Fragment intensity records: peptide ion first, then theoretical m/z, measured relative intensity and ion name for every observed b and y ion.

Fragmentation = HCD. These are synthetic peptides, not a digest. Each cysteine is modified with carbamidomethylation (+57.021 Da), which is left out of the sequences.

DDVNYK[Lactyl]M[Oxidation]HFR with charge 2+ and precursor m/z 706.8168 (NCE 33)
    175.119|100 "y1"
    231.061|65 "b2"
    322.187|54 "y2"
    330.130|41 "b3"
    403.703|6 "y5^2"
    444.173|22 "b4"
    459.246|54 "y3"
    485.234|20 "y6^2"
    542.256|10 "y7^2"
    591.790|19 "y8^2"
    606.282|43 "y4"
    607.236|13 "b5"
    649.303|11 "y9^2"
    806.398|57 "y5"
    969.461|53 "y6"
    1083.504|58 "y7"
    1091.446|5 "b8"
    1182.572|4 "y8"
    1238.515|8 "b9"

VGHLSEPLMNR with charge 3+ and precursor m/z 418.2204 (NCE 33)
    157.097|2 "b2"
    175.119|46 "y1"
    289.162|18 "y2"
    294.156|30 "b3"
    312.161|6 "b6^2"
    315.673|10 "y5^2"
    360.687|9 "b7^2"
    407.240|12 "b4"
    420.202|100 "y3"
    494.272|10 "b5"
    533.286|46 "y4"
    623.315|20 "b6"
    630.339|27 "y5"
    720.367|2 "b7"
    959.498|1 "y8"

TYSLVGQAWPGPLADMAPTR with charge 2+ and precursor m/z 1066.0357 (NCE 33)
    175.119|18 "y1"
    265.118|14 "b2"
    276.167|11 "y2"
    352.150|11 "b3"
    373.219|15 "y3"
    444.257|6 "y4"
    564.303|3 "b5"
    575.297|31 "y5"
    690.324|4 "y6"
    761.361|6 "y7"
    784.388|3 "y15^2"
    820.420|6 "b8"
    971.498|7 "y9"
    1028.519|9 "y10"
    1125.572|100 "y11"
    1311.651|24 "y12"
    1382.688|9 "y13"
    1510.747|4 "y14"
    1567.769|15 "y15"